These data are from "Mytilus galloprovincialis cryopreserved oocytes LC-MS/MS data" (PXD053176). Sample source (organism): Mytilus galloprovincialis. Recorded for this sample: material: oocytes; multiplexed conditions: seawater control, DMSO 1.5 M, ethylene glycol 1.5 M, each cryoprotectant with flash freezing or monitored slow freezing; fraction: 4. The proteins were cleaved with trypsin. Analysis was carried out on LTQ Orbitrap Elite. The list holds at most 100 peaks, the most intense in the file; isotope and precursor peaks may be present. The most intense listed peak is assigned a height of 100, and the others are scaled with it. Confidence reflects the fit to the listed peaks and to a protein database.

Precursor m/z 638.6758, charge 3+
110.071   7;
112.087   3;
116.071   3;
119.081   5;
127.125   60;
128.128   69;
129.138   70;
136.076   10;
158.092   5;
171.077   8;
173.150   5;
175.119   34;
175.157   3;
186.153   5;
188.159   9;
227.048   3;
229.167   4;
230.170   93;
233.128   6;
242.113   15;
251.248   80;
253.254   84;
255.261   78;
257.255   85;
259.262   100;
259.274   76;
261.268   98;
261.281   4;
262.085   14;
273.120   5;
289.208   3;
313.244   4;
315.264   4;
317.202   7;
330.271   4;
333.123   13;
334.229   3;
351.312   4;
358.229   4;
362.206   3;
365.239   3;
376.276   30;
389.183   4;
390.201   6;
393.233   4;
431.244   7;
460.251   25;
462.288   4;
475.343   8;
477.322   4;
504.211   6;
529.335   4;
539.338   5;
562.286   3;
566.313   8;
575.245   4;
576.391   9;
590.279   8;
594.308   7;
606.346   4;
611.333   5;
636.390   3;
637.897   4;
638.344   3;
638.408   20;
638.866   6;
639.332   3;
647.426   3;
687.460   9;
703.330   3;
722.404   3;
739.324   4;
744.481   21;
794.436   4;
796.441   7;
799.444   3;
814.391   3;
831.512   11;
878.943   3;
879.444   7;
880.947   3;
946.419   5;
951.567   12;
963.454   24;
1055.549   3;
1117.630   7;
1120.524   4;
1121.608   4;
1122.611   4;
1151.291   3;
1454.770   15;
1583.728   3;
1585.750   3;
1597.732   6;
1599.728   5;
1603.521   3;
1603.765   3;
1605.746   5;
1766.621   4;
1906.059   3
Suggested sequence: [TMT6plex]-SNYK[TMT6plex]PYQDAVDR [good]
Mods: a TMT 6/10/11-plex tag on the N-terminus and a TMT 6/10/11-plex tag on K4
Molecular formula: C79[13C]8H134N20[15N]2O26
Theoretical neutral mass: 1913.0049 Da
Backbone bonds with an ion: 7 of 11
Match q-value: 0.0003
Measured neutral mass: 1913.006 Da
Fragment annotation:
112.087 → Imm-R-NH3
127.125 → reporter ion
128.128 → reporter ion
129.138 → reporter ion
136.076 → Imm-Y
158.092 → y1-NH3+
175.119 → y1+
230.170 → cleaved tag
273.120 → y2-NH3+
289.208 → a1+
317.202 → b1+
431.244 → b2+
460.251 → y4+
566.313 → a3+
594.308 → b3+
606.346 → b6++
703.330 → y6+
946.419 → y8-NH3+
951.567 → b4+
963.454 → y8+
1454.770 → b8+